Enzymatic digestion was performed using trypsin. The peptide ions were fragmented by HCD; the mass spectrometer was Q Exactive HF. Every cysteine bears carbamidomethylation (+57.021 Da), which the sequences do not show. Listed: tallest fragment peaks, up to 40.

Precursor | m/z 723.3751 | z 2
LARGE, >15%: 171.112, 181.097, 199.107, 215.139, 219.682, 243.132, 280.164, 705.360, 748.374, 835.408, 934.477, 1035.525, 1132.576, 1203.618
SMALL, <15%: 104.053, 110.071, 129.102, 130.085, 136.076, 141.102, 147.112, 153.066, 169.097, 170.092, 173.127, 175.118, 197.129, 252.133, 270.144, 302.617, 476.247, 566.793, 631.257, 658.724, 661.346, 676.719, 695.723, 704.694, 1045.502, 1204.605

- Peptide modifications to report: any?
  No modifications to list.

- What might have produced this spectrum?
  EIAPTVSSCLNVR
Certainty: confident

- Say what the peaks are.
  y1 175.118, y5 661.346, y6 748.374, y7 835.408, y8 934.477, y9 1035.525, y10 1132.576, y10^2 566.793, y11 1203.618, b2 243.132, a2 215.139, internal-AP-28 141.102, internal-AP 169.097, internal-PT-28 171.112, internal-PT-18 181.097, internal-PT 199.107, internal-APT-18 252.133, internal-APT 270.144

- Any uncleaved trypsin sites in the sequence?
  There are none.

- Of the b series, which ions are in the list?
  b2.

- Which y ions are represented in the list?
  y1, y5, y6, y7, y8, y9, y10 and y11.

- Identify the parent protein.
  Uncharacterized protein (PF3D7_1460500, Q8IKM7), residues 864 to 876.